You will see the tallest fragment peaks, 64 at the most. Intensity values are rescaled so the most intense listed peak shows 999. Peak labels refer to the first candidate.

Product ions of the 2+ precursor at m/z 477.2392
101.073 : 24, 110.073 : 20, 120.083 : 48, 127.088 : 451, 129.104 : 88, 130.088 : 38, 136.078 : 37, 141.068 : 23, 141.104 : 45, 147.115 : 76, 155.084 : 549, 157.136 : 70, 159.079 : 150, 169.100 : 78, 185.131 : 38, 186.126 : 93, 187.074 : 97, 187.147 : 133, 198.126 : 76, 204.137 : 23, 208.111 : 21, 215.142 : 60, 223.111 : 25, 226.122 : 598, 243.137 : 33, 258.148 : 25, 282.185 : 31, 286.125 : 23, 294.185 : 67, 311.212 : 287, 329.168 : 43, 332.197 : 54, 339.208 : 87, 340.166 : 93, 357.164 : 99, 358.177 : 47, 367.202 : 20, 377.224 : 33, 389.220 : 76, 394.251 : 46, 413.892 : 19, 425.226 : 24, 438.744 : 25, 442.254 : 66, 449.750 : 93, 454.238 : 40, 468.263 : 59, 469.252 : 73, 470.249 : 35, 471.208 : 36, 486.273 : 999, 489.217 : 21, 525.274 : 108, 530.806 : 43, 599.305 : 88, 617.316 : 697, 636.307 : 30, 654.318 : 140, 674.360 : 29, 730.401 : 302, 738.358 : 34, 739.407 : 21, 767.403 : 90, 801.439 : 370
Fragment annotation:
ion	m/z
y1	147.115
y3	367.202
y4	454.238
y5	525.274
y6	654.318
y7	767.403
b2	187.074
y1-H2O	129.104
y1-NH3	130.088
y6-H2O	636.307
a2	159.079
immonium Y	136.078
Possible identities:
1. DALEASGYK: 0.90
Modified residues: none
Chemical formula: C41H64N10O16
Error: +14.3 ppm
Matched intensity: 12%
Bonds covered: 6 of 8
Protein: Probable transcriptional regulatory protein RAK27_06730 (RAK27_06730, A0AAW9K1Z0)
Species: Carnobacterium maltaromaticum

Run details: Experimental condition: material: bacterial cells; medium: meat simulation medium; time: exponential growth phase. Proteolysis was carried out with trypsin. Spectra were recorded on Q Exactive HF-X using HCD fragmentation.